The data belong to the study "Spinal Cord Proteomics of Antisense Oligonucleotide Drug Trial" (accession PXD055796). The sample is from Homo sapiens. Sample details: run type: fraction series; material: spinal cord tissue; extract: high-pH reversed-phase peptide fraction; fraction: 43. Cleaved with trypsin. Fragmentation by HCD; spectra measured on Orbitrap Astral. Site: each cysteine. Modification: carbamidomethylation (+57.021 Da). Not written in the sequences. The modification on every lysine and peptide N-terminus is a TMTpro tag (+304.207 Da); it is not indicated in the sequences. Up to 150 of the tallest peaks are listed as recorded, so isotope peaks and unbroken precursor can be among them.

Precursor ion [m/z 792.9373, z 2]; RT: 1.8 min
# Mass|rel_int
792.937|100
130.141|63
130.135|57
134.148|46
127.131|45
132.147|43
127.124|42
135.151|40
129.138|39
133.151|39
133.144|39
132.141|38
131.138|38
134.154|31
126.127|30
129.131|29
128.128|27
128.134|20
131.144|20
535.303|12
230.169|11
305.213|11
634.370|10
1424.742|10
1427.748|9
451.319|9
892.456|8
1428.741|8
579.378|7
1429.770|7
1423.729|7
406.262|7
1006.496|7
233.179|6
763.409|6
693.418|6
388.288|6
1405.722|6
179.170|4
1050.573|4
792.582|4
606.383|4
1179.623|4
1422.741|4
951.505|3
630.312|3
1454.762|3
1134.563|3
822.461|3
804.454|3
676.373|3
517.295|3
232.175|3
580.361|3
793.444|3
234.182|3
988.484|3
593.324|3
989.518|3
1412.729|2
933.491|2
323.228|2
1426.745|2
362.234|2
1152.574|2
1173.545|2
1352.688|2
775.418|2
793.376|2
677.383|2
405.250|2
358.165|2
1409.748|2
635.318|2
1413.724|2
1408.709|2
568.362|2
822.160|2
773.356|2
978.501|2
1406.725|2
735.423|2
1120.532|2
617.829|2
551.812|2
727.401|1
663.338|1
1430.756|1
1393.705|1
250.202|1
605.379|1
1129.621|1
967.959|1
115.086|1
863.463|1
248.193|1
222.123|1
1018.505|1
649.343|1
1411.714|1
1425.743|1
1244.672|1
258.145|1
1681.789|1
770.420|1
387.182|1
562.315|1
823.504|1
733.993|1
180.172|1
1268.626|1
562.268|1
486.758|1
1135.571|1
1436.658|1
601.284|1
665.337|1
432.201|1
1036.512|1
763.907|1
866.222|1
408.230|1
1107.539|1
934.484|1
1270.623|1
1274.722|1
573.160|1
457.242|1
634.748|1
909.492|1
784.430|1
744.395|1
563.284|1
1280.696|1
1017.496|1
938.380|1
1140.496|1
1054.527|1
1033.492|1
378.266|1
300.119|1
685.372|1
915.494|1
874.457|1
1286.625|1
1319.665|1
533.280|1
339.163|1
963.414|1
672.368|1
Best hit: TEVEENQK (confidence 99%)
Formula: C55[13C]14H115N13[15N]4O24
Mass error: -3.2 ppm
Intensity explained: 80%
Bond coverage: 7 of 7
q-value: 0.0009
Protein match: UDP-glucose:glycoprotein glucosyltransferase 1 (UGGT1, Q9NYU2)
Position in protein: 371-378
Species: Homo sapiens
Measured neutral mass: 1583.860 Da
Assigned peaks:
- 792.94: prec^2
- 130.14: reporter
- 130.14: reporter
- 134.15: reporter
- 127.13: reporter
- 132.15: reporter
- 127.12: reporter
- 135.15: reporter
- 129.14: reporter
- 133.15: reporter
- 133.14: reporter
- 132.14: reporter
- 131.14: reporter
- 134.15: reporter
- 126.13: reporter
- 129.13: reporter
- 128.13: reporter
- 128.13: reporter
- 131.14: reporter
- 535.30: b2
- 305.21: tag ion
- 634.37: b3
- 451.32: y1
- 892.46: b5
- 579.38: y2
- 406.26: b1
- 1006.50: b6
- 763.41: b4
- 693.42: y3
- 1050.57: y6
- 1179.62: y7
- 951.51: y5
- 1134.56: b7
- 822.46: y4
- 804.45: y4-H2O
- 517.30: b2-H2O
- 793.44: prec^2 isotope
- 988.48: b6-H2O
- 933.49: y5-H2O
- 978.50: a6
- 735.42: a4
- 1135.57: b7 isotope
- 784.43: prec-NH3^2
- 378.27: a1